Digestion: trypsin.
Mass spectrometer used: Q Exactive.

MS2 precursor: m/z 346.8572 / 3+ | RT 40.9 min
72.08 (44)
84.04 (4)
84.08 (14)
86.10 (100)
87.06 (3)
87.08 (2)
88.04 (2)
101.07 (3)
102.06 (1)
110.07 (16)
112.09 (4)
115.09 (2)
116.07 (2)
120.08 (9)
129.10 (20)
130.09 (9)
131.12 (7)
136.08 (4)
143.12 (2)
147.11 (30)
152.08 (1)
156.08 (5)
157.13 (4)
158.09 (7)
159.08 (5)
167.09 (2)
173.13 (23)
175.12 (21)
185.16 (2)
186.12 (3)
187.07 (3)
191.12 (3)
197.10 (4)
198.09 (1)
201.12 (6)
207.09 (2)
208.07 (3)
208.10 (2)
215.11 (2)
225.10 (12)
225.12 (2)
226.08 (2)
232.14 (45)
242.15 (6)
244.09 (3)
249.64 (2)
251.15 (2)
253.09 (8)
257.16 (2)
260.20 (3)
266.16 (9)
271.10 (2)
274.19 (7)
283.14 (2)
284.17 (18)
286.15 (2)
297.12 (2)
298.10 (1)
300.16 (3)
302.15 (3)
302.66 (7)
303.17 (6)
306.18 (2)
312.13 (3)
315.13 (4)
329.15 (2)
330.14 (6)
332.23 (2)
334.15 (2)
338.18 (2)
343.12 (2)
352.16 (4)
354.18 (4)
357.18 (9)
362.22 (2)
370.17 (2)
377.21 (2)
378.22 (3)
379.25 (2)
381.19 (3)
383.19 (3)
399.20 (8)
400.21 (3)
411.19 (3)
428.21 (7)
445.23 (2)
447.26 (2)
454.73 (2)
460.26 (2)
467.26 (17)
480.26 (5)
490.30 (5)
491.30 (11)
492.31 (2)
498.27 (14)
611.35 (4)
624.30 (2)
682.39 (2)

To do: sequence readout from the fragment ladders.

Charge 3+ and m/z 346.8572 put the neutral mass of the precursor at 1037.550 Da.

y ladder, read from the C-terminal end, beginning with water plus a proton (19.018):
y1 147.11: +128.09 = K
y2 284.17: +137.06 = H
y3 399.20: +115.03 = D
y4 498.27: +99.07 = V
y5 611.35: +113.08 = L/I
y6 682.39: +71.04 = A
Delta (MH+ - last y): 356.17 = a stretch that the mass alone does not identify

b series from the N-terminal end, starting value H+ (1.007):
b2 242.15: +241.14 = a gap that may be L/I + Q (this step gives no order)
b3 357.18: +115.03 = D
b4 428.21: +71.03 = A

From these steps alone: (241.14 Da)DALVDHK. Each L may be isoleucine.

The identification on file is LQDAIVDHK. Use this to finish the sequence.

- LQ: calculated 241.143, observed 241.14
Total: 1037.551 Da calculated, 1037.550 Da from the precursor.

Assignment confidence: 99%
What each peak is:
mz,ion
72.08,imm. V
84.04,imm. Q-NH3
84.08,imm. K-NH3
86.10,imm. L/I
88.04,imm. D
101.07,imm. Q
110.07,imm. H
129.10,y1-H2O
130.09,y1-NH3
147.11,y1
159.08,internal DA-CO
187.07,internal DA
225.10,internal DH-CO
225.12,b2-NH3
242.15,b2
244.09,internal QD
249.64,y4²⁺
253.09,internal DH
266.16,y2-H2O
284.17,y2
300.16,internal DAI
306.18,y5²⁺
315.13,internal QDA
352.16,internal VDH
357.18,b3
381.19,y3-H2O
399.20,y3
411.19,b4-NH3
428.21,b4
454.73,y8-NH3²⁺
480.26,y4-H2O
498.27,y4
611.35,y5
682.39,y6